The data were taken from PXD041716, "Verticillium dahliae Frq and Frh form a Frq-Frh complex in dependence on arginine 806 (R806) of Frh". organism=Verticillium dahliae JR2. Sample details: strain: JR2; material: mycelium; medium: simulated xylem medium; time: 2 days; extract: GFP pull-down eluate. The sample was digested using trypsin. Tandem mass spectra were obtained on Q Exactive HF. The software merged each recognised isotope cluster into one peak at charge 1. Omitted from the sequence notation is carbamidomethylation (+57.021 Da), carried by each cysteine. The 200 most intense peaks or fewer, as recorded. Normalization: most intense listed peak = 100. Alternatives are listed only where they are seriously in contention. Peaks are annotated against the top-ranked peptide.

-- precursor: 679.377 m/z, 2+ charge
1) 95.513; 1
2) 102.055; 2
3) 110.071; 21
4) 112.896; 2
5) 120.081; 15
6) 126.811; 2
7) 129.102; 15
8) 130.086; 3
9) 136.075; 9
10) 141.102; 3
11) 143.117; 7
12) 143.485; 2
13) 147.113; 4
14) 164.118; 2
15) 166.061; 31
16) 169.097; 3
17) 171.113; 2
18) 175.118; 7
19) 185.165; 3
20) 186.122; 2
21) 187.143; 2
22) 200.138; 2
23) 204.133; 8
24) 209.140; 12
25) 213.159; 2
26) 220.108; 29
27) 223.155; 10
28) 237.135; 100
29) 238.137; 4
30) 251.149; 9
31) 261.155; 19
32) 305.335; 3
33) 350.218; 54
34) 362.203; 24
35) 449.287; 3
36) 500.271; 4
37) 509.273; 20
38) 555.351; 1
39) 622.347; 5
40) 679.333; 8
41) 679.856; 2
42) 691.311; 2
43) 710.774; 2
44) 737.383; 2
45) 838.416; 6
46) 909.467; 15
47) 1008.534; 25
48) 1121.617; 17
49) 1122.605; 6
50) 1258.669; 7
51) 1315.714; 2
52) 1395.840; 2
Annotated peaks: none made
Candidate peptides: unassigned